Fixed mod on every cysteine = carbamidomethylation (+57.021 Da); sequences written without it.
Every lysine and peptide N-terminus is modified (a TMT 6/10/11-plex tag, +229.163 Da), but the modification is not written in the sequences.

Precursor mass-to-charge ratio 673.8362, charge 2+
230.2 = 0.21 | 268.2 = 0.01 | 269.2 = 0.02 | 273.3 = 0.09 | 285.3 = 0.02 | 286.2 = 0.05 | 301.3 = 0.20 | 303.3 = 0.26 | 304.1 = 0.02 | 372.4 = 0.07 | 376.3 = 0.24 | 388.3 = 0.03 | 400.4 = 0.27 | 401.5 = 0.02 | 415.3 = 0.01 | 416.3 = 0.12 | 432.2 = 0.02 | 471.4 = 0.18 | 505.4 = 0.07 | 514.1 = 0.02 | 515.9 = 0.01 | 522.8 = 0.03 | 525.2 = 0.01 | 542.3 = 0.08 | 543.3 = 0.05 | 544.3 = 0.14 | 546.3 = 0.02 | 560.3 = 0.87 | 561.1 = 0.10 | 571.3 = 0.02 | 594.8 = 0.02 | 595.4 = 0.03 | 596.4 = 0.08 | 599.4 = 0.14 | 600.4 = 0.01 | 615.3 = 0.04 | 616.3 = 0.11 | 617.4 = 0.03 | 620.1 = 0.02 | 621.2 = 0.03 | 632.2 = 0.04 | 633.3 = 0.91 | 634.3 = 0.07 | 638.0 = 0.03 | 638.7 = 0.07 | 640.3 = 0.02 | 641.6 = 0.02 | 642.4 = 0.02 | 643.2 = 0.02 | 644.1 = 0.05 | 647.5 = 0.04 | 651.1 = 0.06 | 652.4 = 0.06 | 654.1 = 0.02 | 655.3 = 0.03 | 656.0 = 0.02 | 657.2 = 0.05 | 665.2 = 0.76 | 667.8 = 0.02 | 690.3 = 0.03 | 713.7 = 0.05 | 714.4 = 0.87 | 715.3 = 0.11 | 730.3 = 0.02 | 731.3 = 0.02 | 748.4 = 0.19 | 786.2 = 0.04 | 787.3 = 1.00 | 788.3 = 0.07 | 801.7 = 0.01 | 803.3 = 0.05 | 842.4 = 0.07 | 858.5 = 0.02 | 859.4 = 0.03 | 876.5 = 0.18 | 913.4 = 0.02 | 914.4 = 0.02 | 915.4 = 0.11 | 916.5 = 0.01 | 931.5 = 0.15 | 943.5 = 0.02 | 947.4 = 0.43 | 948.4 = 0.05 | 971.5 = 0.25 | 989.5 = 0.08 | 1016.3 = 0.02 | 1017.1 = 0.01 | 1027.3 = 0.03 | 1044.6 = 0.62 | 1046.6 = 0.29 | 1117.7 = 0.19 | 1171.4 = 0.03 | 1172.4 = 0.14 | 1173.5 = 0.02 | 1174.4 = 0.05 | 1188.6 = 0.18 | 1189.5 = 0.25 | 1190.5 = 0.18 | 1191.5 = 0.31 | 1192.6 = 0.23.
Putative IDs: {"WQQDQEQR": "firm"}
Molecular formula: C54[13C]4H88N17[15N]O19 | Calculated mass: 1345.6578 Da | Error: +0.1 ppm | Bonds covered: 5 of 7 | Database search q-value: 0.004 | Protein: BTB/POZ domain-containing protein KCTD15 (Kctd15, Q8K0E1) | Precursor neutral mass: 1345.658 Da
Fragment ions: 286.2 (y(2)-NH3); 303.3 (y(2)); 388.3 (a(1)); 416.3 (b(1)); 432.2 (y(3)); 542.3 (y(4)-H2O); 544.3 (b(2)); 560.3 (y(4)); 561.1 (y(4) 13C); 655.3 (b(3)-NH3); 665.2 (precursor-H2O++); 787.3 (b(4)); 788.3 (b(4) 13C); 914.4 (y(7)-NH3); 915.4 (b(5)); 916.5 (b(5) 13C); 931.5 (y(7)); 1044.6 (b(6))

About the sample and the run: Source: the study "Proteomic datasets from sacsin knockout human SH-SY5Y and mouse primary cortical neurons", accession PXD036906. The sample was taken from Mus musculus. Digest: trypsin. Fragmentation was carried out by CID. Low-resolution MS/MS; allow 0.5 m/z on fragment masses.